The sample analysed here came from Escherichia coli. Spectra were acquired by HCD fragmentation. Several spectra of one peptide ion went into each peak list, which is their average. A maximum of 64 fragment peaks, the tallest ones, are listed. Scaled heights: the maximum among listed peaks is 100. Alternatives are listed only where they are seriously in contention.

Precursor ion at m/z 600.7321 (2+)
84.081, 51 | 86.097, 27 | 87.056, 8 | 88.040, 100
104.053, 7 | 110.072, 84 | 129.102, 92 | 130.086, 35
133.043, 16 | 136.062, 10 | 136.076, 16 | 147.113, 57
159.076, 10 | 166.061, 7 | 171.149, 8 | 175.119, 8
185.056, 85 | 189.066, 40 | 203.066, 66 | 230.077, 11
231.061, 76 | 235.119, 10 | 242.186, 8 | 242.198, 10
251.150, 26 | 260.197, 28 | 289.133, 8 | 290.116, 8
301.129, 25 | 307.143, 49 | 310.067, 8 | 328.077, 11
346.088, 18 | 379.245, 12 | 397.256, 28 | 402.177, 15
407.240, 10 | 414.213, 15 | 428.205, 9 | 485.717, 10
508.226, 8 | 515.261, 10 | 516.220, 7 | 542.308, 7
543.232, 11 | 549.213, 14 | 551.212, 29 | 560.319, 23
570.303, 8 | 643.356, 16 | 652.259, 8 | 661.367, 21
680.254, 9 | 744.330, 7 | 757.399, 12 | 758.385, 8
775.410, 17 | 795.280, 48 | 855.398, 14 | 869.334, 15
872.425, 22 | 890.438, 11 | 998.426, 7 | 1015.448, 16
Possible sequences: {"DDDNT(ph)YHLK": 0.99}
PTMs: phosphorylation on T5 | Formula: C47H70N13O22P | Calculated monoisotopic mass: 1199.4496 Da | Matched intensity: 59% | From protein: CDP-diacylglycerol--serine O-phosphatidyltransferase PssA (pssA, P23830) | Position in protein: 351-359
Annotated peaks:
- y1, 147.113
- y2, 260.197
- y3, 397.256
- y4, 560.319
- b2, 231.061
- b3, 346.088
- y1-H2O, 129.102
- y1-NH3, 130.086
- y2-H2O, 242.186
- y3-H2O, 379.245
- y4-H2O, 542.308
- y5-H3PO4, 643.356
- y6-H3PO4, 757.399
- y7-H3PO4, 872.425
- b3-H2O, 328.077
- a1, 88.040
- a2, 203.066
- DN internal, 230.077
- HL internal, 251.150
- YH internal, 301.129
- YHL internal, 414.213
- imm(K-NH3), 84.081
- imm(L/I), 86.097
- imm(N), 87.056
- imm(H), 110.072
- imm(Y), 136.076